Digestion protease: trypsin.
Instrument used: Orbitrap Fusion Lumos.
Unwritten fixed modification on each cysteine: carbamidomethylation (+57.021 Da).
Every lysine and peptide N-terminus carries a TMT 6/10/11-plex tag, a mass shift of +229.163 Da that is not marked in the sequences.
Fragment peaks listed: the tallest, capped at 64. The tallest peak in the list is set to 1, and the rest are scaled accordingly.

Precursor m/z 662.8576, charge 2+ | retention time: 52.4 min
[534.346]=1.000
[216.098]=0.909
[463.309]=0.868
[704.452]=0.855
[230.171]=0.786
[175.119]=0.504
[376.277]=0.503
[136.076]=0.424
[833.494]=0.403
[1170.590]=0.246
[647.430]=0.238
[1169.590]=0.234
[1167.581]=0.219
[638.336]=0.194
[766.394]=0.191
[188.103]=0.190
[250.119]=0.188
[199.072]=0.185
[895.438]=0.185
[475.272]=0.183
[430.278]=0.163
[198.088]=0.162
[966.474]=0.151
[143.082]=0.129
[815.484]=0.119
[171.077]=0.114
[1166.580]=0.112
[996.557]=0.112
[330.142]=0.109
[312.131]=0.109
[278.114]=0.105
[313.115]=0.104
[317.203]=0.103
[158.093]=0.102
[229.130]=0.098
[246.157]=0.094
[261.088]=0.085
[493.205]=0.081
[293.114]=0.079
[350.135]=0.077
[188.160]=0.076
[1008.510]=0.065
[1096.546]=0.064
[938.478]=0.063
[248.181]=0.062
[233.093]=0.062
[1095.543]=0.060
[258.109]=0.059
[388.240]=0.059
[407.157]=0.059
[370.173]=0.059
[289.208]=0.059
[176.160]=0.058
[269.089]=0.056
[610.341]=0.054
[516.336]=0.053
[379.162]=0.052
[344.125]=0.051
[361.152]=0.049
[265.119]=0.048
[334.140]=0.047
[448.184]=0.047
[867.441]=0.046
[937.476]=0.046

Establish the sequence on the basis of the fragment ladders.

The precursor ion at m/z 662.8576 carries charge 2+, so its neutral mass is 1323.701 Da.

Series: y; read from: C-terminus; start: water plus a proton (19.018):
y1 175.119: +156.101 = R
y2 246.157: +71.038 = A
y4 430.278: +184.121 = perhaps A + L/I (order unknown)
y 937.476: +507.198 = a stretch that the mass alone does not identify
y 1008.510: +71.034 = A
Going from the last y ion to the whole peptide (MH+): 316.20 = S with the terminal +229.16

b series, N-terminal end first, starting from the mass of a proton (1.007):
b1 317.203: +316.196 = S with the terminal +229.16
b2 388.240: +71.037 = A
b3 475.272: +87.032 = S
b4 638.336: +163.064 = Y
b5 766.394: +128.058 = Q
b6 895.438: +129.044 = E
b7 966.474: +71.036 = A
Gap from the last b ion to MH+ - H2O: 340.22 = a stretch that the mass alone does not identify

Across the two ladders, b 966.474 to the complement of y 246.157: 113.08 = L/I

The match is SASYQEALAR (calculated mass 1323.699 Da). Note that the steps do not separate L from I.

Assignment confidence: 99%
Explained peaks: imm Y 136.076, y1-NH3 158.093, y1 175.119, y2-NH3 229.130, tag ion 230.171, y2 246.157, a1 289.208, b1 317.203, internal SYQ-H2O 361.152, internal SYQ 379.162, b2 388.240, y4 430.278, b3 475.272, a4 610.341, b4 638.336, b5 766.394, a6 867.441, b6 895.438, y8 937.476, a7 938.478, b7 966.474, y9 1008.510